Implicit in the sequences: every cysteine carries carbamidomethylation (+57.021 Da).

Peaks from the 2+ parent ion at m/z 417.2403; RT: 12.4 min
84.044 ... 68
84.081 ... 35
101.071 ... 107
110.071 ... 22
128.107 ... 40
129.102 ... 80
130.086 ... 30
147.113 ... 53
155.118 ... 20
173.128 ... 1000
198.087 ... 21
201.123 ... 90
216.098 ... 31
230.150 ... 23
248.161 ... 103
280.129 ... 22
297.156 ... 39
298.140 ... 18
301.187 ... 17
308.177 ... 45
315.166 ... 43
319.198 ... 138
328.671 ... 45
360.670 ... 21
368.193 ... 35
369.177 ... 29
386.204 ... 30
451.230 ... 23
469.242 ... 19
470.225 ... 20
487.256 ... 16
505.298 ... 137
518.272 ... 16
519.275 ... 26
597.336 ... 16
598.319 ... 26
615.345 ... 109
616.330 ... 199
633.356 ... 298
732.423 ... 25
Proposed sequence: ISNSITAK (confidence 0.98)
Modified residues: none | Theoretical neutral mass: 832.4654 Da | Share of listed intensity explained: 71% | Bonds covered: 5 of 7 | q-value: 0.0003 | Measured neutral mass: 832.466 Da | Order taken from the database: I1-S2, S4-I5
Matched peaks: 173.128 is a2, 633.356 is y6, 616.330 is b6, 319.198 is y3, 615.345 is y6-H2O, 201.123 is b2, 129.102 is y1-H2O, 147.113 is y1, 308.177 is y6-H2O 2+, 315.166 is b3, 297.156 is b3-H2O, 84.081 is immonium K-NH3, 130.086 is y1-NH3, 598.319 is b6-H2O, 298.140 is b3-NH3, 301.187 is y3-H2O

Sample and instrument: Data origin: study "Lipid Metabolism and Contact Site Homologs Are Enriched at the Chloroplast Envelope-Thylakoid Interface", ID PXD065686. Sample origin: Lathyrus oleraceus. Recorded for this sample: material: chloroplast membrane fraction; extract: sucrose gradient membrane fraction, in-gel tryptic digest. Protease for the digest: trypsin. Mass spectrometer used: Orbitrap Eclipse.